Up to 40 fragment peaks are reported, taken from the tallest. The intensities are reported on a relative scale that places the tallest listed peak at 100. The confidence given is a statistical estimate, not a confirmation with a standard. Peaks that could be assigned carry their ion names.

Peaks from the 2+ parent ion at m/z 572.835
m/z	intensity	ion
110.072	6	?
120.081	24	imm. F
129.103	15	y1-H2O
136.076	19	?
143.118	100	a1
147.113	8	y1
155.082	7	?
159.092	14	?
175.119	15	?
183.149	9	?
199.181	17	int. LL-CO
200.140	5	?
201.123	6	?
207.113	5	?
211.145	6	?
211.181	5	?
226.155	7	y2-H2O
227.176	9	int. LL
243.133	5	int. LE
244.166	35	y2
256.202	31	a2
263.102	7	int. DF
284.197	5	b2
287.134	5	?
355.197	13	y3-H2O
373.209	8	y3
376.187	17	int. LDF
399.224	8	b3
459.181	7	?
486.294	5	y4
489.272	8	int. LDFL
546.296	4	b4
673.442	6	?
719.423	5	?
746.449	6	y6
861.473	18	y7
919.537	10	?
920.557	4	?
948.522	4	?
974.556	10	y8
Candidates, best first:
- [+57.0215]-ILDFLLEPK [probable]
Elemental formula: C55H89N11O15
Intensity explained: 73%
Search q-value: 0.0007
Organism: Tenebrio molitor
Neutral mass: 1143.655 Da
Residues the ladder does not order: none

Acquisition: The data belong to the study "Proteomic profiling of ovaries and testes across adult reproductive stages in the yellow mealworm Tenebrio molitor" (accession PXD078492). Taxon: Tenebrio molitor. Conditions of this sample: material: ovary; time: 1 days post-eclosion. Enzymatic digestion was performed using trypsin. MS instrument: Q Exactive HF | fragmentation: HCD.